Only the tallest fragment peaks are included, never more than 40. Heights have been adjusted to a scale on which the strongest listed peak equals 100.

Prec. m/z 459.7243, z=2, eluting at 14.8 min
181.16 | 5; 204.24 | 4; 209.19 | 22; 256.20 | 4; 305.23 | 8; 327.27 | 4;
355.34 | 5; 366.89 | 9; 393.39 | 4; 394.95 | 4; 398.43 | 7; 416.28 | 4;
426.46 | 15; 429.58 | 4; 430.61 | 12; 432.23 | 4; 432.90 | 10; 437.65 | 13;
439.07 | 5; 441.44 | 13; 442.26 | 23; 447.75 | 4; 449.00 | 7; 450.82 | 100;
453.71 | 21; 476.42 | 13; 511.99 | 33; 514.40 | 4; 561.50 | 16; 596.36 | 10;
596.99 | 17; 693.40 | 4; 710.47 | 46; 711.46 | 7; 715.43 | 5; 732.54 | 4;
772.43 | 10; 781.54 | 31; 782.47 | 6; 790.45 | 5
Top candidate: HANFSSAGK (confident)
Chemical formula: C39H59N13O13; Matched intensity: 55%; Bonds covered: 5 of 8; From protein: Sodium leak channel NALCN (Nalcn, Q8BXR5); Position in protein: 1369-1377; Protein's organism: Mus musculus; Precursor neutral mass: 917.434 Da; Order not fixed by the main ion series: F4-A7
Ions assigned: [(181.16, "a2"), (204.24, "y2"), (209.19, "b2"), (305.23, "b3-H2O"), (432.23, "y5-NH3"), (442.26, "a4"), (450.82, "prec-H2O++"), (596.36, "y6"), (693.40, "y7-NH3"), (710.47, "y7"), (711.46, "y7 iso1"), (715.43, "b7"), (772.43, "b8"), (781.54, "y8"), (782.47, "y8 iso1")]

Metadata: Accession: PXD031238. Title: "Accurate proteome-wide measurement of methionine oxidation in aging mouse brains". In terms of species, the sample is from Mus musculus. Recorded for this sample: strain: C57BL/6; material: brain cortex. Proteins were subjected to digestion with trypsin. Acquisition: CID on Orbitrap Fusion Lumos. Fragment m/z values are accurate only to about 0.5.